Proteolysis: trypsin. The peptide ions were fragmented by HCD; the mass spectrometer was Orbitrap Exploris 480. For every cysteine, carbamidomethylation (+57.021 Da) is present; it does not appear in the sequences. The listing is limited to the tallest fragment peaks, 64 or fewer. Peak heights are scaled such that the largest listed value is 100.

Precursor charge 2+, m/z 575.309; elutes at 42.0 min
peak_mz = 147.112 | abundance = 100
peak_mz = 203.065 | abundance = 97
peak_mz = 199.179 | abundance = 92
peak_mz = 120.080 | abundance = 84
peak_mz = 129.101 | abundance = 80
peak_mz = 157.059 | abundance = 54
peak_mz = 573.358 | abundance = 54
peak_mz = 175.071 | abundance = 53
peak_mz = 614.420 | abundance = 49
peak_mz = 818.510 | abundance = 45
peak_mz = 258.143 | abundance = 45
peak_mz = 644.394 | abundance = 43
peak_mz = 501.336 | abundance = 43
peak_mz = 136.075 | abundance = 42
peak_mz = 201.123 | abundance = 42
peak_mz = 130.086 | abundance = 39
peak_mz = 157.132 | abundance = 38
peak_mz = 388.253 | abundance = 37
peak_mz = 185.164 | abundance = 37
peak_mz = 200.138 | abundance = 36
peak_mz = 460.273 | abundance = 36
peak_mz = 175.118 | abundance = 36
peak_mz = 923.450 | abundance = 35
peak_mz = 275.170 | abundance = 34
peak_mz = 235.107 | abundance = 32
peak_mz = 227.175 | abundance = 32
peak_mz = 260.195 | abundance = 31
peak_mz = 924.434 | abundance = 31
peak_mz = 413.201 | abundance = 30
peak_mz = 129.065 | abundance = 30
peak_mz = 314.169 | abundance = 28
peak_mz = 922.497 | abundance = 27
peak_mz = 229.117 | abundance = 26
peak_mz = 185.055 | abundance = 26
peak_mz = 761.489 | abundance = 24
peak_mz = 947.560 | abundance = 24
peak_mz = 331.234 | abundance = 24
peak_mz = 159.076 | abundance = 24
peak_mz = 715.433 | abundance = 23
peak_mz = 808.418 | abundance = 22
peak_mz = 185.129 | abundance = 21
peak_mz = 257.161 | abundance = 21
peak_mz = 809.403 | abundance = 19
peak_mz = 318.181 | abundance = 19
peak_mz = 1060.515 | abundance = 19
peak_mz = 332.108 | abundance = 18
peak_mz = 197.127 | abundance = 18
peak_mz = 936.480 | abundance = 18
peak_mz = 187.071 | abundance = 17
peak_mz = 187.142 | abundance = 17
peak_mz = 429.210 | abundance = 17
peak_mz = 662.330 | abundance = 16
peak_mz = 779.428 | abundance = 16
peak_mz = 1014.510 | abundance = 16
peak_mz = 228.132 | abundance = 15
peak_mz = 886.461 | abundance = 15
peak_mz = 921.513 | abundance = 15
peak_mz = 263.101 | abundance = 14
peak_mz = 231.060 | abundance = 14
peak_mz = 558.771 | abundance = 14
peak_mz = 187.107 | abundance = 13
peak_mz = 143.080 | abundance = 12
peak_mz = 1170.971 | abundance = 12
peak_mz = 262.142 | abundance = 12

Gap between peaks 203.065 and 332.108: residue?
The match is glutamate (E): gap 129.043, residue mass 129.043.

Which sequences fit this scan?
1. SDEGFILIQK: 99%

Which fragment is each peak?
- Imm-F, 120.08
- y1-H2O, 129.10
- y1-NH3, 130.09
- y1, 147.11
- a2, 175.07
- b2-H2O, 185.06
- b2, 203.07
- y2-H2O, 257.16
- y2-NH3, 258.14
- y2, 275.17
- int GFI, 318.18
- b3, 332.11
- y3, 388.25
- y4, 501.34
- y5, 614.42
- y6, 761.49
- y7, 818.51
- y8, 947.56

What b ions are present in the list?
b2 and b3.